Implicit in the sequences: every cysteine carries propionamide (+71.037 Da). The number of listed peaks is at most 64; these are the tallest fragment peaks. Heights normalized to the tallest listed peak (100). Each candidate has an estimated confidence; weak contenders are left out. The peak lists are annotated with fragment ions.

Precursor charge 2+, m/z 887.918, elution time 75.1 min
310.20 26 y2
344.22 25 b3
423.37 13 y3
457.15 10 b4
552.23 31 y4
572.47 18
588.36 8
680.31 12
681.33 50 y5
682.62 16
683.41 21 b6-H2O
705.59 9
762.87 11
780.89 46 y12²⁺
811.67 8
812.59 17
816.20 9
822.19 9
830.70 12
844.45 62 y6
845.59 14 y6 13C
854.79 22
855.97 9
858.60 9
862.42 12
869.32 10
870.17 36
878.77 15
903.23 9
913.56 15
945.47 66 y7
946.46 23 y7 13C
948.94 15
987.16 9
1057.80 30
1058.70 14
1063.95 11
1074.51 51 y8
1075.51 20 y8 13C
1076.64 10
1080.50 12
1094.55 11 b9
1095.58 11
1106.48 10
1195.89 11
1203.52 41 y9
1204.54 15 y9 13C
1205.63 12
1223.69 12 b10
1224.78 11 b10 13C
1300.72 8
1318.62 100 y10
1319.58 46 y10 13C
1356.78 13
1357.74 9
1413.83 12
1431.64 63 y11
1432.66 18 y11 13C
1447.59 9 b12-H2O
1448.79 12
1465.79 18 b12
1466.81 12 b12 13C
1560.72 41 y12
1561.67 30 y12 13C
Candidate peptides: {"TIEIDEETYEEIYK": "99%"}
Formula: C79H119N15O31; Theoretical neutral mass: 1773.8196 Da; Cleavages seen: 11 of 13; Protein match: U6 snRNA-associated Sm-like protein LSm3 (LSM3, P62310); Protein's organism: Homo sapiens; Observed mass: 1773.821 Da; Cleavage: one end was not made by the enzyme; Residues whose order the peaks leave open: T1-I2, Y13-K14

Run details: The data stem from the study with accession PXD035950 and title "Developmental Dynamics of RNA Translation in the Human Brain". Species: Homo sapiens. Sample conditions: material: neurons. Proteins were cut into peptides with trypsin. Acquired on LTQ Orbitrap Velos with CID. Low-resolution MS/MS; allow 0.5 m/z on fragment masses.